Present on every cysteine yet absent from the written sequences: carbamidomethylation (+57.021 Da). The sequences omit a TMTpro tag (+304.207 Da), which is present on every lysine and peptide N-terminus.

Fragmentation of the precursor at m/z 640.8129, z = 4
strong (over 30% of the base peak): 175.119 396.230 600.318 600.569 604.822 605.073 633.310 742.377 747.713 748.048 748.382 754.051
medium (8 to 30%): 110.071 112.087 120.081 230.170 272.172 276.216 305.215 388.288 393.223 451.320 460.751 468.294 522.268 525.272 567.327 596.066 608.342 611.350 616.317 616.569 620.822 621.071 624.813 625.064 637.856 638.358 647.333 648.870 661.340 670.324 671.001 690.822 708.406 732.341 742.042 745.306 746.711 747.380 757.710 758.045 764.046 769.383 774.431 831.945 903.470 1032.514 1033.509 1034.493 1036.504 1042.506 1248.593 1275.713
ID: M[+15.9949]KDT[+79.9663]DSEEEIREAFR
Confidence: 0.99
Modified residues: oxidation on M1 and phosphorylation on T4; Formula: C92[13C]14H173N24[15N]4O40PS; Monoisotopic mass: 2559.2173 Da; Precursor mass error: +2.0 ppm; Backbone bonds with an ion: 8 of 14; Protein: Calmodulin-1 (CALM1, P0DP23); Taxon: Homo sapiens; Stretches of unproven order: M1-T4, S6-E7, I10-R11, A13-F14
Interpreted peaks: 175.119 -> y1, 393.223 -> y3, 522.268 -> y4, 396.230 -> y6^2, 460.751 -> y7^2, 525.272 -> y8^2, 633.310 -> y10^2, 690.822 -> y11^2, 661.340 -> y5-NH3, 774.431 -> y6-NH3, 903.470 -> y7-NH3, 1032.514 -> y8-NH3, 1248.593 -> y10-NH3, 732.341 -> y12-H3PO4^2, 616.317 -> prec-H3PO4^4, 624.813 -> prec-CH4SO^4, 112.087 -> imm(R-NH3), 120.081 -> imm(F), 305.215 -> whole tag, 616.569 -> prec-H3PO4^4 iso1, 625.064 -> prec-CH4SO^4 iso1, 1033.509 -> y8-NH3 iso1

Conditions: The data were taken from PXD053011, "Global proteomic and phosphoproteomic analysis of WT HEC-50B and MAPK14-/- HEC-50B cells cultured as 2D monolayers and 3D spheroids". The specimen is from Homo sapiens. The sample: strain: HEC-50B; material: cells; time: 12 days culture; extract: phosphopeptides (Fe-NTA enrichment); mixed conditions: wild type and MAPK14 knockout, 2D monolayer and 3D spheroid; fraction: 3. The protease used was trypsin. MS/MS on Orbitrap Exploris 480, fragmentation by HCD.